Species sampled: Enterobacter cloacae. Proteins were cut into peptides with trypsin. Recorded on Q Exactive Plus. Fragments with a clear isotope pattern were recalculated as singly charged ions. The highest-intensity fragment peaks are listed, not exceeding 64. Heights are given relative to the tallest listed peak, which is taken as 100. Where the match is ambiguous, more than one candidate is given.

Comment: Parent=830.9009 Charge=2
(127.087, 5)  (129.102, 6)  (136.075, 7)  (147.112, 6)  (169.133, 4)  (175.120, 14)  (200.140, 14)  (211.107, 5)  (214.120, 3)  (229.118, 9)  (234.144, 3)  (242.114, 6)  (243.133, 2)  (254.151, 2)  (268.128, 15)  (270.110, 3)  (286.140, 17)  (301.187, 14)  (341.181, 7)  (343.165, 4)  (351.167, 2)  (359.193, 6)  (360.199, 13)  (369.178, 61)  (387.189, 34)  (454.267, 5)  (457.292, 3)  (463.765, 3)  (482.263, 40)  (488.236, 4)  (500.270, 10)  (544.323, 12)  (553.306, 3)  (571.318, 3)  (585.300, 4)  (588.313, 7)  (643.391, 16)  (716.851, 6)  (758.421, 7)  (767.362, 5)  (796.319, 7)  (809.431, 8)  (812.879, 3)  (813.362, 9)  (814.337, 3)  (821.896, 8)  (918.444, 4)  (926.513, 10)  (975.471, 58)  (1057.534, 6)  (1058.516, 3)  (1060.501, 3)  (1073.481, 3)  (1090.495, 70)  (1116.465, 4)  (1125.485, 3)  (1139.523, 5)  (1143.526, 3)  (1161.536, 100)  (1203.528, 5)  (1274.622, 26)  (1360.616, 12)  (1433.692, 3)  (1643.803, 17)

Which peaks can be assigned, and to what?
147.112 [y1 +K]; 301.187 [y3 +PG]; 457.292 [y4 +R]; 544.323 [y5 +S]; 643.391 [y6 +V]; 758.421 [y7 +D]; 918.444 [y8 +C[+57.0215]]; 975.471 [y9 +G]; 488.236 [y9²⁺]; 1090.495 [y10 +D]; 1161.536 [y11 +A]; 1274.622 [y12 +L]; 716.851 [y14²⁺ +GT]; 767.362 [y15²⁺ +T]; 229.118 [b2 +[+27.9949]-VT]; 286.140 [b3 +G]; 387.189 [b4 +T]; 500.270 [b5 +L]; 571.318 [b6 +A]; 1360.616 [b13]; 129.102 [y1-H2O]; 1073.481 [y10-NH3]; 1143.526 [y11-H2O]; 211.107 [b2-H2O]; 268.128 [b3-H2O]; 369.178 [b4-H2O]; 482.263 [b5-H2O]; 553.306 [b6-H2O]; 359.193 [a4]; 821.896 [precursor-H2O²⁺]

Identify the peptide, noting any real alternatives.
[+27.9949]-VTGTLADGC[+57.0215]DVSRPGK (90%)

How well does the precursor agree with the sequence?
The calculated m/z equals 830.9016; accordingly, the error equals -0.8 ppm.

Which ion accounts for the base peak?
m/z 1161.536 = y11; the last 11 residues (ADGCDVSRPGK), charge 1+.

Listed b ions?
b2, b3, b4, b5, b6 and b13.

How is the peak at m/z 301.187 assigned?
That peak, m/z 301.187, is y3: the last 3 residues (PGK), charge 1+.